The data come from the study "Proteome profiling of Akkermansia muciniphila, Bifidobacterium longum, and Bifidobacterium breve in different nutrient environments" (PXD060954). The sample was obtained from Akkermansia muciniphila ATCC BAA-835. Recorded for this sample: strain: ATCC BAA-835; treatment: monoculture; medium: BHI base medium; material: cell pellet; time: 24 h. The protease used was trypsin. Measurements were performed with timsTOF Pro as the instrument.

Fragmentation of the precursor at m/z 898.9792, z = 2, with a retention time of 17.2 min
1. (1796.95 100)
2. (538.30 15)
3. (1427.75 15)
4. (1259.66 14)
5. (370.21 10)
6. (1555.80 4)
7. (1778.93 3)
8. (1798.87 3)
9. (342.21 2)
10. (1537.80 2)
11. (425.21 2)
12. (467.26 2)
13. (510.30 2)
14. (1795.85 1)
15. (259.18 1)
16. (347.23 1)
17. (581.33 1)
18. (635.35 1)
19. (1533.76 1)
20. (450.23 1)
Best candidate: IGAQPAPPDQQLSFTVK
Match probability: 90%
Runners-up: none
Modifications: none; Chemical formula: C81H129N21O25; Monoisotopic mass: 1795.9468 Da; Intensity explained: 94%; Protein match: Transporter, hydrophobe/amphiphile efflux-1 (HAE1) family (Amuc_0220, B2UMB4); Species: Akkermansia muciniphila; Observed mass: 1795.944 Da; Residues whose order the peaks leave open: I1-A3, P8-L12, S13-F14, T15-K17
Ions assigned: 342.21 (a4) | 347.23 (y3) | 370.21 (b4) | 450.23 (b5-17) | 467.26 (b5) | 510.30 (a6) | 538.30 (b6) | 581.33 (y5) | 635.35 (b7) | 1259.66 (y11) | 1427.75 (y13) | 1533.76 (b15-18) | 1537.80 (y14-18) | 1555.80 (y14) | 1796.95 (precursor)